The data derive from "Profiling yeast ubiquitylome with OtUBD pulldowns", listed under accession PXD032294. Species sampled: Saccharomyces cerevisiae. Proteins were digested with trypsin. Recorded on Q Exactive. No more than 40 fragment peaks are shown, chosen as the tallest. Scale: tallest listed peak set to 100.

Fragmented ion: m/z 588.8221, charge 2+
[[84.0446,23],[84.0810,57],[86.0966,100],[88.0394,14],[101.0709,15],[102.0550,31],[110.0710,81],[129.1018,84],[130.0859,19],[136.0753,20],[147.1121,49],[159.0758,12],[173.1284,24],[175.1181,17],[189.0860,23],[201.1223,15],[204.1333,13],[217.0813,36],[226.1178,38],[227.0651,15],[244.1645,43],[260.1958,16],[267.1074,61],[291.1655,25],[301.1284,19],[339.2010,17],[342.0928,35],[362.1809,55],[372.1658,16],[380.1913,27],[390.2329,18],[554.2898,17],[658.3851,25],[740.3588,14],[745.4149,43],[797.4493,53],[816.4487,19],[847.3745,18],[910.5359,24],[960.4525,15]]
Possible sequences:
1. HEIPQISQPK (fairly high, 90%)
Molecular formula: C52H85N15O16
Calculated monoisotopic mass: 1175.6299 Da
Residues whose order the peaks leave open: H1-E2, P4-Q8
Assigned peaks:
immonium L/I	86.0966
y1-H2O	129.1018
immonium H	110.0710
b2	267.1074
immonium K-NH3	84.0810
b3-H2O	362.1809
y7	797.4493
y1	147.1121
y2	244.1645
int PQ	226.1178
immonium E	102.0550
b3	380.1913
int IS-CO	173.1284
y8	910.5359
immonium E-H2O	84.0446
y1-NH3	130.0859
int PQISQ	554.2898
int IPQ	339.2010
immonium Q	101.0709
int IS	201.1223